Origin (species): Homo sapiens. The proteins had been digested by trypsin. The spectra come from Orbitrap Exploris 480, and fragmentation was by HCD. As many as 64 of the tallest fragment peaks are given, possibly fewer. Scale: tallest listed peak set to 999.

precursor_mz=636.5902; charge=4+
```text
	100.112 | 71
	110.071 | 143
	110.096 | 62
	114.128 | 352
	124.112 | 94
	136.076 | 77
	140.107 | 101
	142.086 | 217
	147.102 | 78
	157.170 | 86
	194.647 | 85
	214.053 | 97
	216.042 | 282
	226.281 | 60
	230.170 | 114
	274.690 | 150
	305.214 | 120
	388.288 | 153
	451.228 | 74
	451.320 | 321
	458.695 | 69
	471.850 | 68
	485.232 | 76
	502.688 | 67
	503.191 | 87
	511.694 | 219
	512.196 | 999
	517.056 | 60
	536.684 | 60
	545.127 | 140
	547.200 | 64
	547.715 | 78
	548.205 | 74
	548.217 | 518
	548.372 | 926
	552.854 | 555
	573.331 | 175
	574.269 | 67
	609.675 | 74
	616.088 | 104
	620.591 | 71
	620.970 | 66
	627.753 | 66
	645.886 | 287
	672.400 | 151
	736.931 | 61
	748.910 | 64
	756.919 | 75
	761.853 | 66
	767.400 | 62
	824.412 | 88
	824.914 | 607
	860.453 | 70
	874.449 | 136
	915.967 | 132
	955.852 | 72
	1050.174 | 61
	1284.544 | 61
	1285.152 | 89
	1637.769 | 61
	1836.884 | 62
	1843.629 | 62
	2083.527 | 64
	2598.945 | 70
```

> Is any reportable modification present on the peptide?
Affirmative: a TMTpro tag on the N-terminus, a TMTpro tag on K5, phosphorylation on Y8, oxidation on M12 and a TMTpro tag on K14.

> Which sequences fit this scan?
1. (tmtpro)-GPNVK(tmtpro)GEY(ph)DVTM(ox)PK(tmtpro) | almost certain, 99%

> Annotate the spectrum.
548.372 is y2, 824.914 is b9²⁺, 552.854 is b5²⁺, 451.320 is y1, 645.886 is b7²⁺, 216.042 is immonium Y(ph), 573.331 is b3, 672.400 is b4, 274.690 is y2²⁺, 545.127 is int(GEY(ph)D), 874.449 is b10²⁺, 915.967 is b11-H2O²⁺, 305.214 is intact tag, 136.076 is immonium Y, 620.591 is precursor-CH4SO⁴⁺, 767.400 is b8²⁺

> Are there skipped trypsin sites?
No cut occurred after K5, so the count is 1.

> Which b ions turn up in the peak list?
b3, b4, b5, b7, b8, b9 and b10.

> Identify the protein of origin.
Neuroblast differentiation-associated protein AHNAK (AHNAK, Q09666), residues 829 to 842.